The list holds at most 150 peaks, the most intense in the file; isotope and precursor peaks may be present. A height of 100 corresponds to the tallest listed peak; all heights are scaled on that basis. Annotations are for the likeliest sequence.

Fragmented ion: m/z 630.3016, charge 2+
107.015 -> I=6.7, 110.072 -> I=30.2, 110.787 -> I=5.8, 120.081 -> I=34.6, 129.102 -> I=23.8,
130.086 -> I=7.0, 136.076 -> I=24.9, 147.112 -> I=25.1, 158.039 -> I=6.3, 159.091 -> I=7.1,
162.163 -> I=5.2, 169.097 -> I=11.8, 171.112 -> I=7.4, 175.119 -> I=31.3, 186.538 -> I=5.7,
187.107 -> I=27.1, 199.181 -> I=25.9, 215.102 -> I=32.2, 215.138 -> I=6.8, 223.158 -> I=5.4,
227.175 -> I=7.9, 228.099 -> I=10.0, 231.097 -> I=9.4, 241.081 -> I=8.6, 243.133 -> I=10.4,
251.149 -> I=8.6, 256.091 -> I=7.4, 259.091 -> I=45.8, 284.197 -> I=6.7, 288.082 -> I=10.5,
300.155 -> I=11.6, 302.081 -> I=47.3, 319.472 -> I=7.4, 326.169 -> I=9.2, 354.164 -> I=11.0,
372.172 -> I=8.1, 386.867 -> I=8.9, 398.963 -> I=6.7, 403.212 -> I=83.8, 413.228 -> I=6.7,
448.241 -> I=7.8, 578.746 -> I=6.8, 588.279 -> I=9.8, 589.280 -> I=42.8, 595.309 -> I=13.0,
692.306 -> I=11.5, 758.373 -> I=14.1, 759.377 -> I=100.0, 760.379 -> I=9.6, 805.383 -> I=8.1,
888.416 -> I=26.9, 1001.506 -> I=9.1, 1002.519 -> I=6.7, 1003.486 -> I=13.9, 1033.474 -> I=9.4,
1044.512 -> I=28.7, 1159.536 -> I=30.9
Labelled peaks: y1 (175.119) | y3 (403.212) | y5 (589.280) | y7 (759.377) | y8 (888.416) | y9 (1001.506) | b2 (259.091) | b3 (372.172) | b2-H2O (241.081) | b3-H2O (354.164) | a2 (231.097) | internal LEG (300.155) | y7 iso1 (760.379)
Best match: EELEGLADPMR [very high]
PTMs: none
Chemical formula: C52H86N14O20S
Calculated mass: 1258.5864 Da
Explained intensity: 40%
Bond coverage: 6 of 10

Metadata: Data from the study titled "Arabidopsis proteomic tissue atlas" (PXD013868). The sample comes from Arabidopsis thaliana. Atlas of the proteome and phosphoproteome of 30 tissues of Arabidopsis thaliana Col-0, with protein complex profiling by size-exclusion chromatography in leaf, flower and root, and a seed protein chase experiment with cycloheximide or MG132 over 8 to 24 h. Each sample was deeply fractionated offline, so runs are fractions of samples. Conditions of this sample: strain: Columbia-0; genotype: wild type. The sample was digested using trypsin. Data were collected with HCD fragmentation on Q Exactive HF.